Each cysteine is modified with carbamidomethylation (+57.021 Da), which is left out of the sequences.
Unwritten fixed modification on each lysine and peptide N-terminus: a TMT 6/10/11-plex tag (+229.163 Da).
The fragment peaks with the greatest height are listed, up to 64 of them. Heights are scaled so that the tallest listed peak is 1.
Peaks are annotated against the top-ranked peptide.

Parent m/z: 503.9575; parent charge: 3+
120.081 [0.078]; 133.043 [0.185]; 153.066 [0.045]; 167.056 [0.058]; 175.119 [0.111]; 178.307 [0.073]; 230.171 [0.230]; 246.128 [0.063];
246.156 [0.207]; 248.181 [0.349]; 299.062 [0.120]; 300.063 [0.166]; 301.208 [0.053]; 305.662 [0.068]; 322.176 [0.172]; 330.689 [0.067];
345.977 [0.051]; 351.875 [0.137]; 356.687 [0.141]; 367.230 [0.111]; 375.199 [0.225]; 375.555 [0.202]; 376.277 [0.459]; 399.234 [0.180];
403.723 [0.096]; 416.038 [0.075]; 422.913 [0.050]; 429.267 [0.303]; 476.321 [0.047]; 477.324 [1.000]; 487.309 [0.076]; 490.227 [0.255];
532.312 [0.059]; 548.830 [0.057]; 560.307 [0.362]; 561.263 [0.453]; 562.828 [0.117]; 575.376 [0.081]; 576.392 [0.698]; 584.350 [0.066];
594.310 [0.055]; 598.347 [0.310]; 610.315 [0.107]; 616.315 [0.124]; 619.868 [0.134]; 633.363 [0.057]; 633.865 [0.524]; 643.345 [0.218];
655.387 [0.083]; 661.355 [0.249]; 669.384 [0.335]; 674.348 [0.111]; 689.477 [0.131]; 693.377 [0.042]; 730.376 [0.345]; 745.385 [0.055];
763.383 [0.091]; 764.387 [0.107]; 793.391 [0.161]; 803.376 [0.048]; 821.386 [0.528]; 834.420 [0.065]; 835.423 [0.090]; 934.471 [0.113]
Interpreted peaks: {"y_1": 376.277, "y_2": 477.324, "y_3": 576.392, "y_4": 689.477, "b_1": 301.208, "b_3": 429.267, "b_4": 560.307, "b_5": 661.355, "b_6": 821.386, "b_7": 934.471, "b_5-H2O": 643.345, "b_6-H2O": 803.376, "a_4": 532.312, "a_5": 633.363, "a_6": 793.391, "imm(C(cam))": 133.043, "whole tag": 230.171}
Rank 1: AAGMTCIVTK
Chance of being right: 99%
Alternatives: none
Theoretical neutral mass: 1508.8461 Da
Cleavages seen: 8 of 9
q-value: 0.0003
Measured neutral mass: 1508.851 Da
Stretches of unproven order: A2-G3
Likely interfering peptide: DEAAFAVAQK, 3+, precursor 503.29. Ions: y_3 575.376, b_4 616.315, b_5 763.383, b_6 834.420

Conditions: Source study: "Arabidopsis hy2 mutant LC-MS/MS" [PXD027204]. Species: Arabidopsis thaliana. The sample: strain: Col-4; material: seedlings; genotype: wild type; medium: half-strength Murashige and Skoog, 1% sucrose, agar; fraction: 5. The digestion used trypsin. MS2 spectra: HCD, acquired on Orbitrap Fusion Lumos.